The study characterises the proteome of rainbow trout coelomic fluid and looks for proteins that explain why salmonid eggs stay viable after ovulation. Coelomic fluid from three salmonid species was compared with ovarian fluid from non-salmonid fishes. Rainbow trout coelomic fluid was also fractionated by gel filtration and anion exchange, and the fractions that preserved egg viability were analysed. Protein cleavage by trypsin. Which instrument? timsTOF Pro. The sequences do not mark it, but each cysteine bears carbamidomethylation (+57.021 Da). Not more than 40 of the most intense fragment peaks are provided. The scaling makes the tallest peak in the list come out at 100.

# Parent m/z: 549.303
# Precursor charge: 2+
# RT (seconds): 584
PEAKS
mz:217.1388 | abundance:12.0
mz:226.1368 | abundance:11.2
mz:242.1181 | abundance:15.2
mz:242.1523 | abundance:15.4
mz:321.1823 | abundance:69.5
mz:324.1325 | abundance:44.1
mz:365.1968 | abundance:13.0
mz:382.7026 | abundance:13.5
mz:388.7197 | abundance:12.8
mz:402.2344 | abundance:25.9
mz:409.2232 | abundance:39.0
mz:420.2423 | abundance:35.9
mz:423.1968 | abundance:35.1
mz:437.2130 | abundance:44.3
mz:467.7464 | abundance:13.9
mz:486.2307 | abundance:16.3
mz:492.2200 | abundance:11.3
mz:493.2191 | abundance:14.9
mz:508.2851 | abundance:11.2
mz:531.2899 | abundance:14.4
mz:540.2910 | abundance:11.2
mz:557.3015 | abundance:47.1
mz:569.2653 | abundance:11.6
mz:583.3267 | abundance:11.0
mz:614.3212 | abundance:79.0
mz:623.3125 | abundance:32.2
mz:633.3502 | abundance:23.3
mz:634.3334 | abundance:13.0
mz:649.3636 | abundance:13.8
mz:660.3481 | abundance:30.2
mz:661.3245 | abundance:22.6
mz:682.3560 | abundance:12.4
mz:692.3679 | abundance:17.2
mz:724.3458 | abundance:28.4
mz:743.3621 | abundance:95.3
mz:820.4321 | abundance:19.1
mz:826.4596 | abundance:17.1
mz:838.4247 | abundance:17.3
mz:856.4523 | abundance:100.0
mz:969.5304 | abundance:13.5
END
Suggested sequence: QLLEGHVSSK
Reliability: 99%
Alternatives: none in contention
Modifications: none
Chemical formula: C47H80N14O16
Cleavages seen: 6 of 9
Measured neutral mass: 1096.591 Da
Order not shown by the fragments: V7-K10
Ion assignments: 420.24 y4, 557.30 y5, 614.32 y6, 743.36 y7, 856.45 y8, 969.53 y9, 242.15 b2, 402.23 y4-H2O, 838.42 y8-H2O, 660.35 b6-H2O, 661.32 b6-NH3, 540.29 parent-H2O^2, 423.20 internal EGHV, 437.21 internal LEGH